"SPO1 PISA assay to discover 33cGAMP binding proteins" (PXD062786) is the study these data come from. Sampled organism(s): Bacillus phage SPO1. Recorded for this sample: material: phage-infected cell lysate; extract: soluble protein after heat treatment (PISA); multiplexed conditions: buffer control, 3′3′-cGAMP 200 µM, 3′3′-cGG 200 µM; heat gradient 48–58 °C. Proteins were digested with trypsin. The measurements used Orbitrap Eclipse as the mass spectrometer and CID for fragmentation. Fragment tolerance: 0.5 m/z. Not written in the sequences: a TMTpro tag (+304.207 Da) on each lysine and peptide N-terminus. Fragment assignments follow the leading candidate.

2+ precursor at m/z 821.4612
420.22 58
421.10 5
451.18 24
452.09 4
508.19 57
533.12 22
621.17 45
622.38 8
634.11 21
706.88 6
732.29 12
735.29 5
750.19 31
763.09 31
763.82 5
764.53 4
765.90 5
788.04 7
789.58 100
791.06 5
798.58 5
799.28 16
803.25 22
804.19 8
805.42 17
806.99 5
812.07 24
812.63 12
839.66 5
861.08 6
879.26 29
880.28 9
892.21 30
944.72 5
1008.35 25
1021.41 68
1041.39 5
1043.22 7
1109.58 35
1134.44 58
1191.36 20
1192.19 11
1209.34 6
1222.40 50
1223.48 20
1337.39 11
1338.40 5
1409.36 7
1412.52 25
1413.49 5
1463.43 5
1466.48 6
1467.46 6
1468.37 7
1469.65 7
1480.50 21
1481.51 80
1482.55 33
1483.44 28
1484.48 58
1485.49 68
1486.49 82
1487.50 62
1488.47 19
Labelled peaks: 451.18 [y1+], 508.19 [y2+], 621.17 [y3+], 750.19 [y4+], 879.26 [y5+], 1008.35 [y6+], 1109.58 [y7+], 1222.40 [y8+], 420.22 [b1+], 533.12 [b2+], 634.11 [b3+], 763.09 [b4+], 892.21 [b5+], 1021.41 [b6+], 1134.44 [b7+], 1191.36 [b8+], 732.29 [y4-H2O+], 735.29 [a4+], 812.07 [prec-H2O++], 421.10 [b1+ iso1], 452.09 [y1+ iso1], 880.28 [y5+ iso1], 1192.19 [b8+ iso1], 1223.48 [y8+ iso1]
Ranked matches:
  DLTEEELGK (secure, 99%)
Modified residues: only the fixed ones | Calculated mass: 1640.9118 Da | Mass error: -2.4 ppm | Share of listed intensity explained: 47% | Neutral mass: 1640.908 Da | Order not shown by the fragments: none